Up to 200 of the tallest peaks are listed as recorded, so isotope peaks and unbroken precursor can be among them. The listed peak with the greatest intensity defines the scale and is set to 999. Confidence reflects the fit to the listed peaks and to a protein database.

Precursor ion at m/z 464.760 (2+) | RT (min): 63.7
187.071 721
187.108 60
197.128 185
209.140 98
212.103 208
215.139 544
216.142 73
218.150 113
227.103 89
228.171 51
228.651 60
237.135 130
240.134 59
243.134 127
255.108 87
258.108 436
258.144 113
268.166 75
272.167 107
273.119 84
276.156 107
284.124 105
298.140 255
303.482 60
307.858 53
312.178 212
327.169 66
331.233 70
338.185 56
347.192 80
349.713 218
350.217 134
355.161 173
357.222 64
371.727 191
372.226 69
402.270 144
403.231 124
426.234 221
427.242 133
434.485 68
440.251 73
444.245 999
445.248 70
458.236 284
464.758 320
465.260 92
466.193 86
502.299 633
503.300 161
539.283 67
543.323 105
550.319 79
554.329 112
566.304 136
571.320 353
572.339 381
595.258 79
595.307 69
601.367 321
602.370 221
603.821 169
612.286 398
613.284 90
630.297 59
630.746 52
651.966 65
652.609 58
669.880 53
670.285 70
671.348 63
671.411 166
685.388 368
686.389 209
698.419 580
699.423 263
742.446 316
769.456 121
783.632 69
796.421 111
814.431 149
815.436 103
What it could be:
#1 GEAVKPAEK (confidence 99%)
Mods: none
Matched intensity: 33%
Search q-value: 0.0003
Source protein: Lipoprotein (CT1658, Q8KBX4)
Protein positions: 62-70
Species: Chlorobaculum tepidum
Precursor neutral mass: 927.505 Da
Termini: one end was not made by the enzyme
Residues whose order the peaks leave open: G1-E2, E8-K9
Ion assignments:
187.071 → b2
258.108 → b3
258.144 → y2-H2O
276.156 → y2
298.140 → int PAE
347.192 → y3
371.727 → y7++
372.226 → y7++ M+1
426.234 → y4-H2O
444.245 → y4
445.248 → y4 M+1
464.758 → prec++
465.260 → prec++ M+1
554.329 → y5-H2O
572.339 → y5
671.411 → y6
742.446 → y7

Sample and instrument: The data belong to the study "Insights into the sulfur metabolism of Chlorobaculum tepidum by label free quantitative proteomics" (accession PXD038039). Biological source: Chlorobaculum tepidum TLS. Enzyme: trypsin. Which fragmentation method? HCD.